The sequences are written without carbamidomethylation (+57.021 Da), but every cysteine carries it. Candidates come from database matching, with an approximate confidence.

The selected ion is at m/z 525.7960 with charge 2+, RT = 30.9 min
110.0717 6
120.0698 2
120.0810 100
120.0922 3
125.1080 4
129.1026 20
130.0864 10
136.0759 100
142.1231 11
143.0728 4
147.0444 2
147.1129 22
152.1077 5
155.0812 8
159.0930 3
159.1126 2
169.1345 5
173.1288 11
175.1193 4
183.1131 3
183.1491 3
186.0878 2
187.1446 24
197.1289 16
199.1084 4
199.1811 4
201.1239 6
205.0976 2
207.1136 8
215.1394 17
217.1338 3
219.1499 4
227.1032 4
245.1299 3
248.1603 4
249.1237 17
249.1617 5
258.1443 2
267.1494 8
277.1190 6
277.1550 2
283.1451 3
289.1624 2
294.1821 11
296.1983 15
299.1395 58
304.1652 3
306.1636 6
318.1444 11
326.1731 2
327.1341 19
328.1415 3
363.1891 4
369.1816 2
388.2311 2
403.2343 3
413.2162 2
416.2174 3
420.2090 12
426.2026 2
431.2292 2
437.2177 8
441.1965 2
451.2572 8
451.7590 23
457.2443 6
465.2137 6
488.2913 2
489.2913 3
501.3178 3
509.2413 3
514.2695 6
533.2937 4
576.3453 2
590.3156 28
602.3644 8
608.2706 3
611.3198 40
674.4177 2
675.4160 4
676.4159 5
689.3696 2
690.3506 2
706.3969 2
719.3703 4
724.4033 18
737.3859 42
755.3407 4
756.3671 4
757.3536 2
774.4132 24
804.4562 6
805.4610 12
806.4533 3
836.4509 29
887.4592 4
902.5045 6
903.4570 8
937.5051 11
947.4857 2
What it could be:
#1 LTVFGIGSEK, probability 99%
Modifications: none
Monoisotopic mass: 1049.5757 Da
Share of listed intensity explained: 38%
Backbone bonds with an ion: 8 of 9
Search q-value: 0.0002
Measured neutral mass: 1049.577 Da
Assigned peaks:
120.0810 Imm-F
129.1026 y1-H2O
130.0864 y1-NH3
147.1129 y1
187.1446 a2
197.1289 b2-H2O
215.1394 b2
258.1443 y2-H2O
267.1494 y5++
296.1983 b3-H2O
304.1652 int(VFG)
363.1891 y3
420.2090 y4
533.2937 y5
590.3156 y6
719.3703 y7-H2O
737.3859 y7
836.4509 y8
937.5051 y9

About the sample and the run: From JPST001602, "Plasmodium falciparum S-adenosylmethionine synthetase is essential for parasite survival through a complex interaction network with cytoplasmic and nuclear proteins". The sample was digested using trypsin. Peptides were fragmented with HCD.